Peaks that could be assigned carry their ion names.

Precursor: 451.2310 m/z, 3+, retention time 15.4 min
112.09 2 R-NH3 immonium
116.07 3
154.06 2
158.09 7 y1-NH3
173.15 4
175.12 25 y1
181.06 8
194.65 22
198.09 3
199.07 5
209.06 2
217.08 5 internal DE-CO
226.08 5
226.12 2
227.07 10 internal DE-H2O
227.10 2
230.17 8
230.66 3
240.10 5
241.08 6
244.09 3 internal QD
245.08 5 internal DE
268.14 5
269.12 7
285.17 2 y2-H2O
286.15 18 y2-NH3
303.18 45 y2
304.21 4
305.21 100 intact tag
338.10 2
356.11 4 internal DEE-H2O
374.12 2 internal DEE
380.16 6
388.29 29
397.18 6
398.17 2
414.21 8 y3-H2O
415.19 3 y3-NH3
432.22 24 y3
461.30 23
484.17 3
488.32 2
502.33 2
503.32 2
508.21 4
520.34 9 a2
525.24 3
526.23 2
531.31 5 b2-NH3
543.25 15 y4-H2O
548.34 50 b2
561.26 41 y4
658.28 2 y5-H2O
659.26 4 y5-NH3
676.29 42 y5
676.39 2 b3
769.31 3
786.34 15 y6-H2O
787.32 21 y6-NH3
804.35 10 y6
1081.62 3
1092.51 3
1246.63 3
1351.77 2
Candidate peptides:
  DK(tmtpro)QDEEQR | confident, 99%
Calculated mass: 1350.6700 Da
Precursor mass error: +0.9 ppm
Intensity explained: 71%
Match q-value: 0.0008
Taxon: Mus musculus
Order not fixed by the main ion series: D1-K2

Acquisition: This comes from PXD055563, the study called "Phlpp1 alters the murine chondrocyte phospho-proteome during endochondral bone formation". The sample material stems from Mus musculus. Sample details: material: chondrocytes; extract: total protein (unenriched); fraction: 12. The protease here was trypsin. Instrument = Orbitrap Fusion Lumos.